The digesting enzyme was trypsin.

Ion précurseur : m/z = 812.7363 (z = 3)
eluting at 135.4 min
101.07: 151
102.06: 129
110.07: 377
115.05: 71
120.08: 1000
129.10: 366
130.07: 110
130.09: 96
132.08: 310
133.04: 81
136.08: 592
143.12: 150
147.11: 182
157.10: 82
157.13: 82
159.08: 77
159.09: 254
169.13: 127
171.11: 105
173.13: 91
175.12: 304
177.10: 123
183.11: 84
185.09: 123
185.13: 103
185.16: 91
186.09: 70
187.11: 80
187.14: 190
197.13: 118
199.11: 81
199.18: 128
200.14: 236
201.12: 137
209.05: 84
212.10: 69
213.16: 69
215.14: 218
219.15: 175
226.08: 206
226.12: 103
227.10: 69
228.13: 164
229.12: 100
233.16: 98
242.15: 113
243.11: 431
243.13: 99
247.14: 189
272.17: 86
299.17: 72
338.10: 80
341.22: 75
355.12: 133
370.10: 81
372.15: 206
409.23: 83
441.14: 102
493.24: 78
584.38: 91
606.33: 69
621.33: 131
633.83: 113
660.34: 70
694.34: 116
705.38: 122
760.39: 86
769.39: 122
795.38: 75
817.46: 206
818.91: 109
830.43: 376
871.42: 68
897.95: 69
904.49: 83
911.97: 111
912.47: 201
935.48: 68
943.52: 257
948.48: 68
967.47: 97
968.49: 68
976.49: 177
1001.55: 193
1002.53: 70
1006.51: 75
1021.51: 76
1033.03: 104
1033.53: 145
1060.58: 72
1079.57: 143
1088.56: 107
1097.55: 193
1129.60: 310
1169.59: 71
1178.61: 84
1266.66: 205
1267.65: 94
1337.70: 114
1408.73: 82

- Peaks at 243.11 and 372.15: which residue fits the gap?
  The gap equals 129.04 and corresponds to glutamate (E), which has a residue mass of 129.04.

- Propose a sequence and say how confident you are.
  NQELQ(deam)WVEAAHWIGLEENLR, probability 0.98

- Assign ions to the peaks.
  imm(Q)	101.07
imm(E)	102.06
imm(H)	110.07
imm(W)	159.09
y1	175.12
b2-NH3	226.08
b2	243.11
b3-NH3	355.12
b3	372.15
y10²⁺	633.83
y13-H2O²⁺	760.39
y13²⁺	769.39
b13-NH3²⁺	795.38
y7	830.43
y15²⁺	911.97
y15²⁺ isotope	912.47
y8	943.52
y16²⁺	976.49
y17²⁺	1033.03
y17²⁺ isotope	1033.53
y18²⁺	1097.55
y9	1129.60
y10	1266.66
y11	1337.70
y12	1408.73

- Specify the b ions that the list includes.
  b2 and b3.

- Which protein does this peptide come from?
  Band 3 anion transport protein (Slc4a1, P04919), residues 84 to 103.